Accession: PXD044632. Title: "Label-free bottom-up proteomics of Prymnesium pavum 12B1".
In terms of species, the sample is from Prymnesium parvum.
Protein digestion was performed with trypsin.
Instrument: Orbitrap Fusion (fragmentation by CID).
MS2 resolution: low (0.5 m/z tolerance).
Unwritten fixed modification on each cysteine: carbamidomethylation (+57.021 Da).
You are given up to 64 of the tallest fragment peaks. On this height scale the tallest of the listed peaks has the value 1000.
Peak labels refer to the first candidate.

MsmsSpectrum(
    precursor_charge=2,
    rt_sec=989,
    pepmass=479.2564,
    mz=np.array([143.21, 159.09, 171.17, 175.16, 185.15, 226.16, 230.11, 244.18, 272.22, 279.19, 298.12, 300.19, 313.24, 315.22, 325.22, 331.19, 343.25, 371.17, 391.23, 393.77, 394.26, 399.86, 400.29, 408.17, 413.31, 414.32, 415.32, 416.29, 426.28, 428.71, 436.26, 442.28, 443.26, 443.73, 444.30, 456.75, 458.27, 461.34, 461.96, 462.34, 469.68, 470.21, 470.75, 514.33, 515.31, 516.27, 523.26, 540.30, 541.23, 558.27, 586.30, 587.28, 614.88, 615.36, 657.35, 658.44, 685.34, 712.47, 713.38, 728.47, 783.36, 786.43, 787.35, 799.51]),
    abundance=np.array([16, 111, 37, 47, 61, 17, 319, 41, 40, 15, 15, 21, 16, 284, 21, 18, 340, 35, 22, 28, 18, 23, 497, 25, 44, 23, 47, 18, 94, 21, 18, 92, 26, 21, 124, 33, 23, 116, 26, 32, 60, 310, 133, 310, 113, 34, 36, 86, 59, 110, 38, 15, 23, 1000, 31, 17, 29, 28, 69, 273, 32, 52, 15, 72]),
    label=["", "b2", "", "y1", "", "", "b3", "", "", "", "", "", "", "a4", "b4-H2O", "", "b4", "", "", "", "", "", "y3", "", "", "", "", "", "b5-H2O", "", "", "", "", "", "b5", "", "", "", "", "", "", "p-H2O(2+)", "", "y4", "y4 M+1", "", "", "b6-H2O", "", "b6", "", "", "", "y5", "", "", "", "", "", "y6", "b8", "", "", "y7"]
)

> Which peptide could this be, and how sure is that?
1. TGAITNPQR	very high

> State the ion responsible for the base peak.
m/z 615.36: y5, the last 5 residues (TNPQR), charge 1+.

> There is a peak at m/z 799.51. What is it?
The ion y7 accounts for m/z 799.51: the last 7 residues (AITNPQR), charge 1+.

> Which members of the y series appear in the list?
y1, y3, y4, y5, y6 and y7.

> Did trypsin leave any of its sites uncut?
There are none.